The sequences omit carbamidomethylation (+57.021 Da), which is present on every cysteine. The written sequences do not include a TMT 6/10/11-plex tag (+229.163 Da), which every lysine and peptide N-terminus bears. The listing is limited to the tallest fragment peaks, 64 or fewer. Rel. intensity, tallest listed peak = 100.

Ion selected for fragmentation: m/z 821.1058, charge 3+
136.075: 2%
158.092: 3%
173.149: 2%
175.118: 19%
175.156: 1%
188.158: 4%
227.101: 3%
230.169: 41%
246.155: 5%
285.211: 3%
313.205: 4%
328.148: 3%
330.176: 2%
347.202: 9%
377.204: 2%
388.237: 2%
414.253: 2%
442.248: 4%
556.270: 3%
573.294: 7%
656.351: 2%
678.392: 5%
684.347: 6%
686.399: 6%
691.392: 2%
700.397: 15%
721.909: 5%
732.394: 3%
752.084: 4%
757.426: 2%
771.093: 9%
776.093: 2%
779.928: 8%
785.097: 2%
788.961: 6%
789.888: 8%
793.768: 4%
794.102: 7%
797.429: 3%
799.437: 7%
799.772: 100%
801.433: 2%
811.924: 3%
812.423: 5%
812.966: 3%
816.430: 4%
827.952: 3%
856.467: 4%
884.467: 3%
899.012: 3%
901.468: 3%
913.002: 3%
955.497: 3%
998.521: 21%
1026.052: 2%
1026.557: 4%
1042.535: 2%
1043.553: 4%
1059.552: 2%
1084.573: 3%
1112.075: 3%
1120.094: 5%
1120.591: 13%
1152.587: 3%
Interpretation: M[Oxidation]ENQLSASKPTGGLPETAR
Match confidence: almost certain
Modified residues: oxidation on M1; Chemical formula: C98[13C]8H179N27[15N]2O35S; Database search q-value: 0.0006; Protein match: Microtubule-actin cross-linking factor 1, isoforms 6/7 (Macf1, Q69ZZ9); Location: 2270-2288; Organism: Mus musculus; Measured neutral mass: 2460.296 Da; Order not shown by the fragments: E2-S6, T11-L14, P15-E16
Assigned peaks: 158.092: y1-NH3; 175.118: y1; 230.169: intact tag; 246.155: y2; 328.148: int(PET); 330.176: y3-NH3; 347.202: y3; 377.204: b1; 442.248: b2-CH4SO; 556.270: y5-NH3; 573.294: y5; 678.392: y11^2+; 684.347: b4-CH4SO; 721.909: y12^2+; 732.394: b9^2+; 757.426: y13^2+; 797.429: b5-CH4SO; 799.772: prec-CH4SO^3+; 884.467: b6-CH4SO; 901.468: y9; 913.002: y16-NH3^2+; 955.497: b7-CH4SO; 998.521: y10; 1042.535: b8-CH4SO

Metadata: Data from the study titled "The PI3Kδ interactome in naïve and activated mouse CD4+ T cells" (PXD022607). Organism: Mus musculus. Sample details: material: CD4+ T cell blasts; extract: streptavidin affinity purification; mixed: p110δ-AviTag vs control pull-down, unstimulated vs TCR-stimulated. Proteolysis: trypsin. Spectra from Q Exactive Plus, fragmentation method HCD.